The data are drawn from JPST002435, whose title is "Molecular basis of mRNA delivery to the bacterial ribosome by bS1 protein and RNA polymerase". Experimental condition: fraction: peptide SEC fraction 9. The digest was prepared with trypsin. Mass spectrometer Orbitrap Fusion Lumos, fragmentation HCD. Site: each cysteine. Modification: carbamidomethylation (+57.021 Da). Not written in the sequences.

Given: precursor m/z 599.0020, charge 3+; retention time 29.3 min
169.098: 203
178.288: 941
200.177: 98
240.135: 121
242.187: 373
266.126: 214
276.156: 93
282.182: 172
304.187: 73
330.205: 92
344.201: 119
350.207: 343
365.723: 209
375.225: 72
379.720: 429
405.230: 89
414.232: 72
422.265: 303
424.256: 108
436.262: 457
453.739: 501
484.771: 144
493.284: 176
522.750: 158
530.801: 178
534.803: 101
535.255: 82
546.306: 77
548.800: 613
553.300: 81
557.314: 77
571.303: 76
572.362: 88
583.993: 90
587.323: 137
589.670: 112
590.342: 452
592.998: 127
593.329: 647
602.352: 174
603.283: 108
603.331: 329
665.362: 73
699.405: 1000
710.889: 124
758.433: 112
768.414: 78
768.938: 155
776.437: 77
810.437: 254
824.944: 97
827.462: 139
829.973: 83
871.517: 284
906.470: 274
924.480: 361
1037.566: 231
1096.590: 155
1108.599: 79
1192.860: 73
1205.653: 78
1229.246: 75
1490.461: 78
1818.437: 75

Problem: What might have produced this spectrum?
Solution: HQKPVPALN(-17.03)QPGGIVEK
Conf.: 0.90

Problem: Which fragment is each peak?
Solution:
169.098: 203 [internal PA]
178.288: 941 [unassigned]
200.177: 98 [unassigned]
240.135: 121 [unassigned]
242.187: 373 [unassigned]
266.126: 214 [b2]
276.156: 93 [y2]
282.182: 172 [internal PAL]
304.187: 73 [unassigned]
330.205: 92 [unassigned]
344.201: 119 [b6^2+]
350.207: 343 [y7^2+]
365.723: 209 [unassigned]
375.225: 72 [y3]
379.720: 429 [b7^2+]
405.230: 89 [y8-18^2+]
414.232: 72 [y8^2+]
422.265: 303 [unassigned]
424.256: 108 [internal PGGIV]
436.262: 457 [b8^2+]
453.739: 501 [y9-18^2+]
484.771: 144 [b9^2+]
493.284: 176 [unassigned]
522.750: 158 [unassigned]
530.801: 178 [unassigned]
534.803: 101 [unassigned]
535.255: 82 [unassigned]
546.306: 77 [unassigned]
548.800: 613 [b10^2+]
553.300: 81 [internal PGGIVE]
557.314: 77 [unassigned]
571.303: 76 [unassigned]
572.362: 88 [unassigned]
583.993: 90 [unassigned]
587.323: 137 [unassigned]
589.670: 112 [unassigned]
590.342: 452 [b5]
592.998: 127 [parent-18^3+]
593.329: 647 [parent-17^3+]
602.352: 174 [y6]
603.283: 108 [unassigned]
603.331: 329 [y12^2+]
665.362: 73 [unassigned]
699.405: 1000 [y7]
710.889: 124 [b14^2+]
758.433: 112 [b7]
768.414: 78 [unassigned]
768.938: 155 [unassigned]
776.437: 77 [unassigned]
810.437: 254 [y8-17]
824.944: 97 [b16^2+]
827.462: 139 [y8]
829.973: 83 [unassigned]
871.517: 284 [b8]
906.470: 274 [y9-18]
924.480: 361 [y9]
1037.566: 231 [y10]
1096.590: 155 [b10]
1108.599: 79 [y11]
1192.860: 73 [unassigned]
1205.653: 78 [y12]
1229.246: 75 [unassigned]
1490.461: 78 [unassigned]
1818.437: 75 [unassigned]

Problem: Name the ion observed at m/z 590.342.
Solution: The ion observed at m/z 590.342 is b5. It represents the first 5 residues (HQKPV), charge 1+.

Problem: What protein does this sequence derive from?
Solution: Large ribosomal subunit protein uL24 (rplX, P60625), residues 45 to 61.